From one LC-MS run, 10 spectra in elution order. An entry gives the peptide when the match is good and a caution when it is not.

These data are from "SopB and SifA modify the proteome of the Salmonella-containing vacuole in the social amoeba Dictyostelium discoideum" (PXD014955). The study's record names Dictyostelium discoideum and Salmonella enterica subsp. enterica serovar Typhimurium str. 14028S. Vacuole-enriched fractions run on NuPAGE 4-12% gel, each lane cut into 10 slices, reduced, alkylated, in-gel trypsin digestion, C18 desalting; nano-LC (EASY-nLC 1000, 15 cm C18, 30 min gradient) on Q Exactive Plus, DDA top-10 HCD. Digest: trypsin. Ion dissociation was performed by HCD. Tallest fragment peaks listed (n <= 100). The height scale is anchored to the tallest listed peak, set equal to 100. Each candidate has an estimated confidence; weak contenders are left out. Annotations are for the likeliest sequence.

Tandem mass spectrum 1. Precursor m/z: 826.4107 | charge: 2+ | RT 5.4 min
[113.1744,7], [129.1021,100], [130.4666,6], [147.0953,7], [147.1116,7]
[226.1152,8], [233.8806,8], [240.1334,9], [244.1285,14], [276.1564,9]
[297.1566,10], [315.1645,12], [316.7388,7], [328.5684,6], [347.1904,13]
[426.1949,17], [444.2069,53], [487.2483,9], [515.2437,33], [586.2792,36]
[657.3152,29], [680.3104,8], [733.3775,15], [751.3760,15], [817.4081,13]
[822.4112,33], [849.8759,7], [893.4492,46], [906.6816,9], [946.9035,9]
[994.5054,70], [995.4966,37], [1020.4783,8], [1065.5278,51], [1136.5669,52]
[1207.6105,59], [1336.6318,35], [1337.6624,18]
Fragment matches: y1-H2O 129.1021, y1 147.1116, int. DK 244.1285, y2 276.1564, b3-H2O 297.1566, b3 315.1645, y3 347.1904, b4-H2O 426.1949, b4 444.2069, a5 487.2483, b5 515.2437, b6 586.2792, b7 657.3152, y7-H2O 733.3775, y7 751.3760, y8 822.4112, y9 893.4492, y10 994.5054, y11 1065.5278, y12 1136.5669, y13 1207.6105, y14 1336.6318
First choice: ADKEAAATAATTTTAEK with an M+1 precursor
Est. probability: 99%

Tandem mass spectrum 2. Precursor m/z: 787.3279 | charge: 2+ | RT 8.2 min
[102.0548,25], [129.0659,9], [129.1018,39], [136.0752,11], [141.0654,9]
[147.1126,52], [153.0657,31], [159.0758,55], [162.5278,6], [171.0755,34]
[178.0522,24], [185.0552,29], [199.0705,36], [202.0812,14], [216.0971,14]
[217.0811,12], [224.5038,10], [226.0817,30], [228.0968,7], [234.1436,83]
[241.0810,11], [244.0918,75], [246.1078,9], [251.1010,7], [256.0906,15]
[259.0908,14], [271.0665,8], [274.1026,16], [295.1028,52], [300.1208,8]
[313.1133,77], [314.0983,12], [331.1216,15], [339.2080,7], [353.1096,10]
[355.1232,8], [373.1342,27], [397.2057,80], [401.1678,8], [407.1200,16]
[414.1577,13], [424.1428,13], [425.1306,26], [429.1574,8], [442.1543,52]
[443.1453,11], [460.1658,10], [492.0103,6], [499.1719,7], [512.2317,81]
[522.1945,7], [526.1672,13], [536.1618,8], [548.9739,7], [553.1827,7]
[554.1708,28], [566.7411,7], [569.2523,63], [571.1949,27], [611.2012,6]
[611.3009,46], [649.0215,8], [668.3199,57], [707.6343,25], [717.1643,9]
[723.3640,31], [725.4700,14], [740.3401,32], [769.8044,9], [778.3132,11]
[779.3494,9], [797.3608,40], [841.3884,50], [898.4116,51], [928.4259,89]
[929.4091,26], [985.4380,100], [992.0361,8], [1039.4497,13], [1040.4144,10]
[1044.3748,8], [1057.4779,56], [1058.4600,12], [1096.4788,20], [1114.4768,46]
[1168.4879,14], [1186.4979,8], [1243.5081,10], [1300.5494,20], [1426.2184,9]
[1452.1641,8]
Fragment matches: a1 102.0548, y1-H2O 129.1018, Y immonium 136.0752, y1 147.1126, b2-H2O 199.0705, int. SN 202.0812, int. NE-CO 216.0971, b2 217.0811, int. NE-H2O 226.0817, y2 234.1436, int. EE-H2O 241.0810, int. NE 244.0918, int. YS 251.1010, int. EE 259.0908, b3-H2O 313.1133, b3-NH3 314.0983, b3 331.1216, int. NEE-H2O 355.1232, int. NEE 373.1342, y3 397.2057, b4-H2O 442.1543, b4 460.1658, y4 569.2523, b5-H2O 571.1949, y5 668.3199, precursor-H2O++ 778.3132, y6-H2O 779.3494, y6 797.3608, y7 898.4116, y8 985.4380, y9-H2O 1096.4788, y9 1114.4768, y10 1243.5081
First choice: ESNEESTEVD[Carbamidomethyl]YSK
Est. probability: 40%
Also possible: ESNEESTE[Carbamidomethyl]VDYSK - 35%
Same sequence; the site is what is uncertain.

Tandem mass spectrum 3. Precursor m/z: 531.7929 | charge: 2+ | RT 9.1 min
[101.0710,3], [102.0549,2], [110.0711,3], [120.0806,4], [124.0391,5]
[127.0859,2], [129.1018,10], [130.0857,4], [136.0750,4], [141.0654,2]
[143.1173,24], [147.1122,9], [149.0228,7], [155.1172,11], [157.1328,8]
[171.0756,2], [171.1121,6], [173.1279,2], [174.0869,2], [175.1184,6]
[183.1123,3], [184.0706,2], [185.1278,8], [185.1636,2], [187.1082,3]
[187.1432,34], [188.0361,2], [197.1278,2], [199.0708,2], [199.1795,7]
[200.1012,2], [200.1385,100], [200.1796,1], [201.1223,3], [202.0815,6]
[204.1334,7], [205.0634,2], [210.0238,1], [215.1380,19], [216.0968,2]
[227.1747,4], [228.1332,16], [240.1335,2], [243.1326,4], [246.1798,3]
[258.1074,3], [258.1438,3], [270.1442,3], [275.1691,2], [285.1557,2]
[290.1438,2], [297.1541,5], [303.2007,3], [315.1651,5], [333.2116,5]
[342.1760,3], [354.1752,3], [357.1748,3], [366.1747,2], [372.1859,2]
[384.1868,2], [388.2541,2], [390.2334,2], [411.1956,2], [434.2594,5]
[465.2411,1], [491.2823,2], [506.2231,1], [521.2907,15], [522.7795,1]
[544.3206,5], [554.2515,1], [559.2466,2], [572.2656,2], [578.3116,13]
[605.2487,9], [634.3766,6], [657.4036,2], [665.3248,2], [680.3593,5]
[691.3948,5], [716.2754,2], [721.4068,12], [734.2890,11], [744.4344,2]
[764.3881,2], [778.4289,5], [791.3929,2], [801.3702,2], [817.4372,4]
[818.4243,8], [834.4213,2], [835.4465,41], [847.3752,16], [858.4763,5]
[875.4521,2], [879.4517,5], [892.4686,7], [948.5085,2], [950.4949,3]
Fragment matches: y1-H2O 129.1018, y1-NH3 130.0857, y1 147.1122, a2 200.1385, b2 228.1332, y2 246.1798, int. LNS-H2O 297.1541, int. LNS 315.1651, y3 333.2116, b3 342.1760, b4-H2O 411.1956, y4 434.2594, y5 521.2907, y6 634.3766, y7 721.4068, y8-H2O 817.4372, y8-NH3 818.4243, y8 835.4465
First choice: [Carbamidomethyl]-GLNSISTSVK
Est. probability: 50%

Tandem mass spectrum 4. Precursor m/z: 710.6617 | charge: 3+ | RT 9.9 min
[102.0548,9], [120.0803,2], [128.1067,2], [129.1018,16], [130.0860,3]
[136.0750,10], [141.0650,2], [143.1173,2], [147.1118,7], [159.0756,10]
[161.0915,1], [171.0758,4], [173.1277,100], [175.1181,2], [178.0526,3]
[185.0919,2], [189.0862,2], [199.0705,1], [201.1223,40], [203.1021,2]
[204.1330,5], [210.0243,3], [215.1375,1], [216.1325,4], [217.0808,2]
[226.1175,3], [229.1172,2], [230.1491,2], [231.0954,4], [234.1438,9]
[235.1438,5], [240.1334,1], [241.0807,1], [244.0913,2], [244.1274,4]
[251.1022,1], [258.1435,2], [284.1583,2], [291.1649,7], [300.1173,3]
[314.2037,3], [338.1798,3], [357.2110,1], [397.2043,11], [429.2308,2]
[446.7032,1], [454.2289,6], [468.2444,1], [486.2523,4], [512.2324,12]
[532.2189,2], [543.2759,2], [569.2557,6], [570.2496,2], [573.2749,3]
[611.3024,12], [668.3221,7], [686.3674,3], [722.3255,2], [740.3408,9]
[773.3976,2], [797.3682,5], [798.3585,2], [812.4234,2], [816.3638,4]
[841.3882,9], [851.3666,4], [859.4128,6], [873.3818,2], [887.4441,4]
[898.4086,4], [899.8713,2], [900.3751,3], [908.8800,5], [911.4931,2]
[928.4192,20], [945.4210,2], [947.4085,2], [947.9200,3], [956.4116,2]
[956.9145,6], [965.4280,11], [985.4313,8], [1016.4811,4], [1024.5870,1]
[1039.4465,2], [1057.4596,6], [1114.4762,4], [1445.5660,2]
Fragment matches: E immonium 102.0548, y1-H2O 129.1018, y1-NH3 130.0860, Y immonium 136.0750, y1 147.1118, int. ST-CO 161.0915, int. ST-H2O 171.0758, a2 173.1277, int. ST 189.0862, int. ES-H2O 199.0705, b2 201.1223, int. TE-CO 203.1021, y2-H2O 216.1325, int. ES 217.0808, int. LD 229.1172, int. KE-CO 230.1491, int. TE 231.0954, y2 234.1438, int. KE-H2O 240.1334, int. DK 244.1274, int. YS 251.1022, int. KE 258.1435, b3 314.2037, int. LDK 357.2110, y3 397.2043, b4 429.2308, int. LDKE 486.2523, y4 512.2324, y5 611.3024, b6 686.3674, y6-H2O 722.3255, y6 740.3408, b7 773.3976, y7 841.3882, y14++ 851.3666, b8 887.4441, y15-H2O++ 899.8713, y15-NH3++ 900.3751, y15++ 908.8800, y8 928.4192, y16-H2O++ 956.4116, y16-NH3++ 956.9145, y16++ 965.4280, y9-H2O 1039.4465, y9 1057.4596
First choice: SLLDKESNE[Carbamidomethyl]ESTEVDYSK
Est. probability: 40%
Also possible: SLLDKESNEE[Carbamidomethyl]STEVDYSK - 35%
Same sequence; the site is what is uncertain.

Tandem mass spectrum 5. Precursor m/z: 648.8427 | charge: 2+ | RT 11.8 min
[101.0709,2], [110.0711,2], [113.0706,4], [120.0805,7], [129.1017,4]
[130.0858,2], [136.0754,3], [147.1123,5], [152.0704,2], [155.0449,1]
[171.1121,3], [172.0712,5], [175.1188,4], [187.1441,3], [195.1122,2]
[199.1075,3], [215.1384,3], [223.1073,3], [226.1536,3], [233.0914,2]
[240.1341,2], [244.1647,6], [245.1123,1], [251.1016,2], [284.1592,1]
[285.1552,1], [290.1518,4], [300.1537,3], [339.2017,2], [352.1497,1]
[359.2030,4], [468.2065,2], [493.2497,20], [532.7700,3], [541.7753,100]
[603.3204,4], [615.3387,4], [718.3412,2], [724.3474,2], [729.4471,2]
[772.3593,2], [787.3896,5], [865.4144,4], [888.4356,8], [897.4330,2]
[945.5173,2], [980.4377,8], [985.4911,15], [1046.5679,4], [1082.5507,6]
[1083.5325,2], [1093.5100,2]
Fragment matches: int. TP-CO 171.1121, y1 175.1188, a2 187.1441, int. PP 195.1122, int. TP 199.1075, b2 215.1384, y3 359.2030, int. PPTGD 468.2065, y9++ 493.2497, y10-H2O++ 532.7700, y10++ 541.7753, y5 615.3387, y7 787.3896, y8 888.4356, y9 985.4911, y10 1082.5507
First choice: LTPPTGDE[Methyl]LPSR
Est. probability: 85%

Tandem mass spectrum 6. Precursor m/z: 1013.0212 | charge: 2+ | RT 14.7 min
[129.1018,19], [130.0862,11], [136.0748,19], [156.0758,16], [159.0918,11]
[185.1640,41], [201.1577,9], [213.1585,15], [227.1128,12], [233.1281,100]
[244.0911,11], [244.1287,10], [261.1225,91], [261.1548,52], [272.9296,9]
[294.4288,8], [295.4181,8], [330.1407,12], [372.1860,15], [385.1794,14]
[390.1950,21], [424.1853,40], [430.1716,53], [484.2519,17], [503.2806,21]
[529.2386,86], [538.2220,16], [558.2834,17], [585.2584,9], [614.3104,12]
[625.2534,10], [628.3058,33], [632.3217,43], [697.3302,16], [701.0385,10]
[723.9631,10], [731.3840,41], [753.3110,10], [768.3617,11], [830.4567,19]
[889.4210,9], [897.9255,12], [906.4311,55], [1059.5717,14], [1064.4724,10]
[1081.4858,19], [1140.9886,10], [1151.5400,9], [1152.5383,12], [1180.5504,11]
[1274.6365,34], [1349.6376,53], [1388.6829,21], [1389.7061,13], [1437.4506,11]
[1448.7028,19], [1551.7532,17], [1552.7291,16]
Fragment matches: y1-H2O 129.1018, y1-NH3 130.0862, Y immonium 136.0748, a2 185.1640, b2 213.1585, y2-NH3 244.1287, y2 261.1548, int. NSQ 330.1407, y3-H2O 372.1860, y3 390.1950, int. PYY 424.1853, y4 503.2806, int. PYYN 538.2220, y5-H2O 614.3104, int. PYYNS 625.2534, y5 632.3217, y6 731.3840, int. PYYNSQ 753.3110, y7 830.4567, y15-NH3++ 897.9255, y15++ 906.4311, y9 1059.5717, y11 1274.6365, y12 1388.6829, y13 1551.7532
First choice: IVPYYNSQTQVVEIENK with an M+1 precursor
Est. probability: 99%

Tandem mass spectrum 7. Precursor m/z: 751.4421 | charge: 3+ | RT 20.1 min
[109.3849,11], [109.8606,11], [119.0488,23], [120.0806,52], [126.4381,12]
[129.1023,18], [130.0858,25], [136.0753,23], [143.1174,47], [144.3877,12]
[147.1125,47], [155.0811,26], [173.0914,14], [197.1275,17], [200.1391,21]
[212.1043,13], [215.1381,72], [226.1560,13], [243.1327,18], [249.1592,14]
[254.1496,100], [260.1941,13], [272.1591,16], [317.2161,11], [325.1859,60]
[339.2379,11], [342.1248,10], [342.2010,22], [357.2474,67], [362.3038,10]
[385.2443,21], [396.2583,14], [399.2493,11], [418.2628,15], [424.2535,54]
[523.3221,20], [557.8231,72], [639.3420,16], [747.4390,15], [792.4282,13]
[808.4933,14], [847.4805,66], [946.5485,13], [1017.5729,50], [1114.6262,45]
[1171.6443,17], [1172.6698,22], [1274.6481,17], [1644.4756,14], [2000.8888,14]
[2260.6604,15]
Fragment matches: y1-H2O 129.1023, y1-NH3 130.0858, y1 147.1125, int. PG 155.0811, int. TA 173.0914, b2-H2O 197.1275, b2 215.1381, b3-H2O 254.1496, b3 272.1591, y3 317.2161, int. GIPG 325.1859, a4 357.2474, b4 385.2443, y4 418.2628, y8++ 424.2535, int. PGVAVV 523.3221, y11++ 557.8231, b9 808.4933, y8 847.4805, y10 1017.5729, y11 1114.6262, y12 1171.6443
First choice: LTGIPGVAVVTAGPGLTNTITAVK with an M+2 precursor
Est. probability: 90%

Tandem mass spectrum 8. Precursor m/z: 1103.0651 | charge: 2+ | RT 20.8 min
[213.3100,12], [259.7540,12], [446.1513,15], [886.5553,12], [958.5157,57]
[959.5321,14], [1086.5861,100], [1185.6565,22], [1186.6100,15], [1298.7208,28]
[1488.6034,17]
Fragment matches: b4 446.1513, y10 958.5157, y12 1086.5861, y13 1185.6565, y14 1298.7208
First choice: DSDQFDVVIVGAGPSGLSTAIR with an M+1 precursor
Est. probability: 60%

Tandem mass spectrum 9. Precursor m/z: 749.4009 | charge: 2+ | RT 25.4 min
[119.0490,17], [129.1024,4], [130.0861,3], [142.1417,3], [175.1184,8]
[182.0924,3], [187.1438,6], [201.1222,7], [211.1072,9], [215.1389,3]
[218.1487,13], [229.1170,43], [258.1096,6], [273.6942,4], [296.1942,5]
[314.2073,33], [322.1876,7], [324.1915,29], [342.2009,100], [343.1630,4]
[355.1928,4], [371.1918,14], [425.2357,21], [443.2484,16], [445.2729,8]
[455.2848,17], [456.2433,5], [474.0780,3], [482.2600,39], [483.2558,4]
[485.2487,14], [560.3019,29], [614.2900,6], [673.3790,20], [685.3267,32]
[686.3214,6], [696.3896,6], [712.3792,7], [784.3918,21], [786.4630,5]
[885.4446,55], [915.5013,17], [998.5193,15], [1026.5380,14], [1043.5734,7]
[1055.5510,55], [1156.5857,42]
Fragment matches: y1 175.1184, int. TL-CO 187.1438, a2 201.1222, b2-H2O 211.1072, int. TL 215.1389, b2 229.1170, a3 314.2073, y2 322.1876, b3-H2O 324.1915, b3 342.2009, b4-H2O 425.2357, b4 443.2484, b5-H2O 482.2600, y3 485.2487, y4 614.2900, y5 685.3267, b7-H2O 696.3896, y6 784.3918, y7 885.4446, y8 998.5193, y9 1055.5510, y10 1156.5857
First choice: [Formyl]-VTLTGLTVAEYFR
Est. probability: 85%

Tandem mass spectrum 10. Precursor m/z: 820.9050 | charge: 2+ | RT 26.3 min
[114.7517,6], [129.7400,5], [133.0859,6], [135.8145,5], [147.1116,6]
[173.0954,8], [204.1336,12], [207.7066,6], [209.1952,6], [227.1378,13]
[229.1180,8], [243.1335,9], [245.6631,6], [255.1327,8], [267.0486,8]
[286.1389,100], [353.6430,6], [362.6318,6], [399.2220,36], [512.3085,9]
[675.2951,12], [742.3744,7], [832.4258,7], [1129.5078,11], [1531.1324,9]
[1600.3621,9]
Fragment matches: y1 147.1116, y2 204.1336, b2 229.1180, int. LE 243.1335, b3 286.1389, b4 399.2220, b5 512.3085, y6 742.3744, y9 1129.5078
First choice: [Formyl]-SIGLLEEEIDFYGK
Est. probability: 85%